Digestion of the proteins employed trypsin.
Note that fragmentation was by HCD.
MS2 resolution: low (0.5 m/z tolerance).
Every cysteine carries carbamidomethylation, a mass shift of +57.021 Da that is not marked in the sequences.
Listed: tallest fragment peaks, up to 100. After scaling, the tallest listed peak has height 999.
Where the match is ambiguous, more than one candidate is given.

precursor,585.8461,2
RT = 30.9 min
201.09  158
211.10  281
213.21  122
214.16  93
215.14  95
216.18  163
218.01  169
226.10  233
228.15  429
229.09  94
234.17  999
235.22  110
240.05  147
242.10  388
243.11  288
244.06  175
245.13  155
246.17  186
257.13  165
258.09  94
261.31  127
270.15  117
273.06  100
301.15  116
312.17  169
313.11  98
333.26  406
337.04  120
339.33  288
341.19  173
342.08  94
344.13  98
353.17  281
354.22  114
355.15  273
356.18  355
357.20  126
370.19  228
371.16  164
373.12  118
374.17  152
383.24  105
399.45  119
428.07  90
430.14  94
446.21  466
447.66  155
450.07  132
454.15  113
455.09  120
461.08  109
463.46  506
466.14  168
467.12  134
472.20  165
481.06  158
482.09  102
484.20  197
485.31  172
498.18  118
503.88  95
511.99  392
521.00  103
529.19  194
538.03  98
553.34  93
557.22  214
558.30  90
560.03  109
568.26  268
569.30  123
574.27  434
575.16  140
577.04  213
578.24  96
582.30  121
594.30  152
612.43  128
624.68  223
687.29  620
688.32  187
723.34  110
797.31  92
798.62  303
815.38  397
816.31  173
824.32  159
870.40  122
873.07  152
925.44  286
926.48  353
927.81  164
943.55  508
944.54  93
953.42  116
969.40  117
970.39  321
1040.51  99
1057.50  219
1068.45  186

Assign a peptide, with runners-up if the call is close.
INQQLQLVSK
Probability correct: 0.99

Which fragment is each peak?
211.10 b2-NH3, 228.15 b2, 234.17 y2, 333.26 y3, 356.18 b3, 357.20 b3 M+1, 446.21 y4, 466.14 b4-H2O, 484.20 b4, 574.27 y5, 575.16 y5 M+1, 577.04 precursor-H2O²⁺, 687.29 y6, 688.32 y6 M+1, 815.38 y7, 816.31 y7 M+1, 943.55 y8, 944.54 y8 M+1, 1057.50 y9

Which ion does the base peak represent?
That's y2 at m/z 234.17, in other words the last 2 residues (SK), charge 1+.

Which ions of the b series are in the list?
b2, b3 and b4.

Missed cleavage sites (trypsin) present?
Count: 0.

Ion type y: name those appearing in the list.
y2, y3, y4, y5, y6, y7, y8 and y9.